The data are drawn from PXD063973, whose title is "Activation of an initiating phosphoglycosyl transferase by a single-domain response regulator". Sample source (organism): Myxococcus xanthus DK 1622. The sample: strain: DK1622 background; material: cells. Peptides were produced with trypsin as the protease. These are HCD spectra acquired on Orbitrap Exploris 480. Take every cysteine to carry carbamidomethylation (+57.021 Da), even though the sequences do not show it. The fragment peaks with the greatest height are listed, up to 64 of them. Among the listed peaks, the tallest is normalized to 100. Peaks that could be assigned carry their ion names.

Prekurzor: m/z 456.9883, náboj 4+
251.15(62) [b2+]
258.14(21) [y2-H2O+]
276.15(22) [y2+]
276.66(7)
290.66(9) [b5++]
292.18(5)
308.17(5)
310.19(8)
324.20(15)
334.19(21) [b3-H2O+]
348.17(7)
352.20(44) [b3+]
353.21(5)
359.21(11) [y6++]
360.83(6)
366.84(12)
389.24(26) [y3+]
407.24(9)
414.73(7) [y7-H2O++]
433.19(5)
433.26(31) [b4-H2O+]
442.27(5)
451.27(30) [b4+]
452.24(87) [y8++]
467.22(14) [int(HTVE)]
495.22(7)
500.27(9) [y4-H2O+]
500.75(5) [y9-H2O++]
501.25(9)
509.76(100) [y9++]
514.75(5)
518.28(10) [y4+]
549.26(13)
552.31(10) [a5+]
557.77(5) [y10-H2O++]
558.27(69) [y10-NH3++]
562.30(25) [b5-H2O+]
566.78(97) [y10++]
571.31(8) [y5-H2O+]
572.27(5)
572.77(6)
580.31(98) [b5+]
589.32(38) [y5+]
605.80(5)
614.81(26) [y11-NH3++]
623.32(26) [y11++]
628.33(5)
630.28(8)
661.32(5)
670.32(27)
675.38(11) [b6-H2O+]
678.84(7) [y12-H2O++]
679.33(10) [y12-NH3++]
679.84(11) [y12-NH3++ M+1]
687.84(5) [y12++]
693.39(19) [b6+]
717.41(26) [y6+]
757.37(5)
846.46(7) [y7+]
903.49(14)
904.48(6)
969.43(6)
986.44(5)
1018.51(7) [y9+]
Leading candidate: IHTVELNDGEKAELEK
Reliability: 0.99
Monoisotopic mass: 1823.9265 Da
Precursor mass error: -1.3 ppm
Explained intensity: 82%
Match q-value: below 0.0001
From protein: Malate dehydrogenase (mdh, Q6ZZC6)
Observed mass: 1823.924 Da
Residues whose order the peaks leave open: I1-H2, E15-K16